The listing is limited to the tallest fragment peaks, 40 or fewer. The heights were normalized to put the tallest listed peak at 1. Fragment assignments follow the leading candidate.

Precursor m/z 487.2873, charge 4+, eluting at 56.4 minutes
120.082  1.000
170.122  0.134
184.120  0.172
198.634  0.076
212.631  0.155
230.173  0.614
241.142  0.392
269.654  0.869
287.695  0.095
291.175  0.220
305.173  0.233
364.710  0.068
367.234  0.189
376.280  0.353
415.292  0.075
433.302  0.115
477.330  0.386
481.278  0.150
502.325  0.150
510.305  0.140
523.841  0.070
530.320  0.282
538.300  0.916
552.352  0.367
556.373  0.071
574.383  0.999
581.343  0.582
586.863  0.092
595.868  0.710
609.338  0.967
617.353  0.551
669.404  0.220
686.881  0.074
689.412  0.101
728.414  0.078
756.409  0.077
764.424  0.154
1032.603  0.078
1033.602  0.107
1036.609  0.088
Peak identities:
* 120.082 = imm F
* 184.120 = b1++
* 212.631 = b2++
* 230.173 = intact tag
* 241.142 = b3++
* 269.654 = b4++
* 287.695 = y3++
* 305.173 = b5++
* 367.234 = b1
* 376.280 = y1
* 415.292 = GK(tmt) internal
* 477.330 = y2
* 481.278 = b3
* 502.325 = SGK(tmt) internal
* 510.305 = a4
* 523.841 = y5++
* 530.320 = GK(tmt)D internal
* 538.300 = b4
* 552.352 = y6++
* 556.373 = y3-H2O
* 574.383 = y3
* 581.343 = a5
* 586.863 = y7-H2O++
* 595.868 = y7++
* 609.338 = b5
* 617.353 = SGK(tmt)D internal
* 669.404 = y8++
* 686.881 = b10++
* 689.412 = y4
* 728.414 = a6
* 756.409 = b6
ID: (tmt)-HGGGAFSGK(tmt)DPTK(tmt)
Confidence: secure
Other candidates: none
Formula: C78[13C]12H143N20[15N]3O24
Calculated monoisotopic mass: 1945.0990 Da
Matched intensity: 91%
Observed mass: 1945.120 Da
Order not shown by the fragments: none

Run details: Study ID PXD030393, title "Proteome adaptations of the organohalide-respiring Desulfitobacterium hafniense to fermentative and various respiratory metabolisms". Organism(s): Desulfitobacterium hafniense DCB-2. Sample conditions: strain: DCB-2; material: cells; extract: OFF-Gel peptide fraction; fraction: 11. Cleaved with trypsin. The peptide ions were fragmented by HCD; the mass spectrometer was Orbitrap Fusion Lumos.